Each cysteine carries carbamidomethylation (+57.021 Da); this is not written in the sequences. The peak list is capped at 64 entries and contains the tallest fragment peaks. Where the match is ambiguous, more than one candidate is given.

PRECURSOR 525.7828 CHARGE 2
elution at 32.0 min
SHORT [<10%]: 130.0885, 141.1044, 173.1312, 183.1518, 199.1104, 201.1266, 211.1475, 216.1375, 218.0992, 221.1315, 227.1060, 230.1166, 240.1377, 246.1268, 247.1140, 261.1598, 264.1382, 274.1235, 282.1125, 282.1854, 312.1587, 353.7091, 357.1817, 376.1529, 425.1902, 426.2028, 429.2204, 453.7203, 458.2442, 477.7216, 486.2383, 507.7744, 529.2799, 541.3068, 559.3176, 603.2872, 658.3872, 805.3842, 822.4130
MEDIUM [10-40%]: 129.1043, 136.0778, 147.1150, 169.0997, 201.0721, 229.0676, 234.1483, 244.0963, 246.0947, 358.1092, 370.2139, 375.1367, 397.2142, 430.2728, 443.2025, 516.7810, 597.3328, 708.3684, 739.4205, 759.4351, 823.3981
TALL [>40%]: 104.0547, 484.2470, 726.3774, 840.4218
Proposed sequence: QYTVEPVSK, probability 0.99
Calculated mass: 1049.5393 Da | Mass error: +11.1 ppm | Intensity explained: 23% | Precursor neutral mass: 1049.551 Da | Residues the ladder does not order: Q1-Y2, P6-V7
Interpreted peaks:
234.1483: y2
129.1043: y1-H2O
147.1150: y1
430.2728: y4
516.7810: p-H2O^2
136.0778: immonium Y
759.4351: y7
559.3176: y5
216.1375: y2-H2O
130.0885: y1-NH3
264.1382: a2
541.3068: y5-H2O
376.1529: b3-NH3
603.2872: b5-H2O
658.3872: y6
274.1235: b2-H2O
Another precursor seems to contribute: AAPAPIAPGER [z=2] - b3 240.1377, y4 458.2442, y5 529.2799, y7 739.4205

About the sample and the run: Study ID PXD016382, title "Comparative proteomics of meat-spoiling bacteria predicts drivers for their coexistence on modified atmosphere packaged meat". Five meat-spoiling bacteria (Brochothrix thermosphacta and four lactic acid bacteria of the genera Carnobacterium and Leuconostoc) were grown in a meat simulation medium under constant aeration with air, 100% N2, 30% CO2/70% O2 or 30% CO2/70% N2. The study asks how oxygen and carbon dioxide reshape each species' proteome, using label-free quantitative proteomics of exponential-phase cells from triplicate cultures. Experimental condition: material: bacterial cells; medium: meat simulation medium; time: exponential growth phase. Protein digestion was performed with trypsin. Mass spectrometer Q Exactive HF-X, fragmentation HCD.